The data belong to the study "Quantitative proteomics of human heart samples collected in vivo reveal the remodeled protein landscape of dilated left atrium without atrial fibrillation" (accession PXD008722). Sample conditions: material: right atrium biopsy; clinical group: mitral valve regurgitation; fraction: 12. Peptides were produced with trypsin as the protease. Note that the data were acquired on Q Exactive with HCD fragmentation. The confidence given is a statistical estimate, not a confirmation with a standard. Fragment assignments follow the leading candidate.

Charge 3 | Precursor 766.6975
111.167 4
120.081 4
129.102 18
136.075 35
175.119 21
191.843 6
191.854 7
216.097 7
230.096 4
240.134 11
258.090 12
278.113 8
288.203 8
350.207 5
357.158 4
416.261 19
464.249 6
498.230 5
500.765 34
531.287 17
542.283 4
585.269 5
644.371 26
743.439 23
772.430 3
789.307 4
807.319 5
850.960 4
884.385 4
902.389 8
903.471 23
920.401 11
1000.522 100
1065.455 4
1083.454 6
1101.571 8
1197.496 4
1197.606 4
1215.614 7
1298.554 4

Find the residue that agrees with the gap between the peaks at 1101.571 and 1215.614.
Taking the difference yields 114.043, in agreement with asparagine (N), residue mass 114.043.

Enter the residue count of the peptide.
19 residues long.

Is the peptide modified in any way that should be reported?
Yes; carbamidomethylation on C13.

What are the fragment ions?
m/z 1000.522: y8
m/z 136.075: Y immonium
m/z 500.765: y8^2
m/z 644.371: y5
m/z 903.471: y7
m/z 743.439: y6
m/z 175.119: y1
m/z 416.261: y3
m/z 531.287: y4
m/z 258.090: internal-PC(cam)
m/z 240.134: b2-18
m/z 920.401: b8
m/z 1101.571: y9
m/z 278.113: internal-YN
m/z 902.389: b8-18
m/z 216.097: internal-NT
m/z 1215.614: y10
m/z 1083.454: b9
m/z 807.319: b7
m/z 585.269: internal-PC(cam)VLD
m/z 789.307: b7-18
m/z 357.158: internal-PC(cam)V
m/z 1197.606: y10-18
m/z 542.283: y9-18^2
m/z 1197.496: b10
m/z 230.096: internal-PC(cam)-28
m/z 1298.554: b11
m/z 1065.455: b9-18

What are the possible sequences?
1) EKMDDTSLYNTPC(cam)VLDLQR	99%

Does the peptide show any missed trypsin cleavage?
Total missed: 1 (after K2).

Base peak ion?
The peak at m/z 1000.522 is assigned to y8, which represents the last 8 residues (PCVLDLQR), charge 1+.

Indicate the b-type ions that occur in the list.
b7, b8, b9, b10 and b11.

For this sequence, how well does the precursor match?
Calculation gives m/z 766.6962, hence an error of +1.7 ppm.